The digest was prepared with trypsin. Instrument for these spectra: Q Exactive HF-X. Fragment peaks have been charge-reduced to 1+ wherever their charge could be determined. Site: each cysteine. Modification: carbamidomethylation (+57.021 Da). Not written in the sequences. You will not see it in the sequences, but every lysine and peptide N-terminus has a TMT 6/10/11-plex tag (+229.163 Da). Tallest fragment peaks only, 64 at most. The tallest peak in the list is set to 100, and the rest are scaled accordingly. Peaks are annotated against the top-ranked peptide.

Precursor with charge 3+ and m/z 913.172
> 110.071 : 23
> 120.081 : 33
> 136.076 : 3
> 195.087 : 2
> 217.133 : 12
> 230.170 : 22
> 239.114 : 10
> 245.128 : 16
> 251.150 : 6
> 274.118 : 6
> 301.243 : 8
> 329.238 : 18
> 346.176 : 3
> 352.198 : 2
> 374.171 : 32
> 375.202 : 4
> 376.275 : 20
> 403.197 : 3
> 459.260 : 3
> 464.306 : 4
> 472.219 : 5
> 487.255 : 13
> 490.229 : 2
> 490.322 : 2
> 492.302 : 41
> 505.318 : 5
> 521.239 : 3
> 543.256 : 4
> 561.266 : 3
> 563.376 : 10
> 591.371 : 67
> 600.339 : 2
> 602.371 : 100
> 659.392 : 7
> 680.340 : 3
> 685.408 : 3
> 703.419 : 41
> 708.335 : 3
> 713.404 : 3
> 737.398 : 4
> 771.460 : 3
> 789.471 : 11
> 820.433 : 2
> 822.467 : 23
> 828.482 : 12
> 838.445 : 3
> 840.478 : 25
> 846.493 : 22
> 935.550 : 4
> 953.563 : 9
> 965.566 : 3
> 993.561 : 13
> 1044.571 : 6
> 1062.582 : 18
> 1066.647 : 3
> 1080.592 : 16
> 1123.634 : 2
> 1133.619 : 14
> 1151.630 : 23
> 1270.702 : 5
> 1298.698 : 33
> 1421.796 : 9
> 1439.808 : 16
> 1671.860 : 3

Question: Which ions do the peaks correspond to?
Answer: 602.371: y3 | 591.371: b3 | 492.302: b2 | 703.419: y4 | 1298.698: b10 | 120.081: imm(F) | 374.171: int. PFE | 840.478: y5 | 822.467: y5-H2O | 1151.630: b9 | 110.071: imm(H) | 230.170: tag ion | 846.493: b6 | 376.275: y1 | 329.238: b1 | 1062.582: b8-H2O | 1080.592: b8 | 245.128: int. FP | 1439.808: y10 | 1133.619: b9-H2O | 993.561: b7 | 487.255: int. PFEL | 828.482: b6-H2O | 217.133: int. FP-CO | 789.471: b5 | 239.114: int. HT | 563.376: a3 | 1421.796: y10-H2O | 953.563: y6 | 301.243: a1 | 251.150: int. LH | 1270.702: a10 | 505.318: y2 | 737.398: int. PFELLH | 935.550: y6-H2O | 464.306: a2 | 1066.647: y7 | 685.408: y4-H2O | 965.566: a7 | 403.197: int. PTGF | 1671.860: b13 | 136.076: imm(Y) | 771.460: b5-H2O | 521.239: int. FPFE | 561.266: int. PTGFSA | 490.229: int. PTGFS | 1123.634: a9 | 352.198: int. LHT | 600.339: int. PFELL

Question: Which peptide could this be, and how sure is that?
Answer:
1. VYVPTGFSAFPFELLHTPEK: 99%

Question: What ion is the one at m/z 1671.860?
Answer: Ion: b13. m/z: 1671.860. Corresponds to the first 13 residues (VYVPTGFSAFPFE), charge 1+.

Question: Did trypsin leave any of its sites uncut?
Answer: It has none.

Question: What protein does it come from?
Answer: Epoxide hydrolase 1 (EPHX1, P07099), residues 392 to 411.

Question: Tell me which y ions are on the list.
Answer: y1, y2, y3, y4, y5, y6, y7 and y10.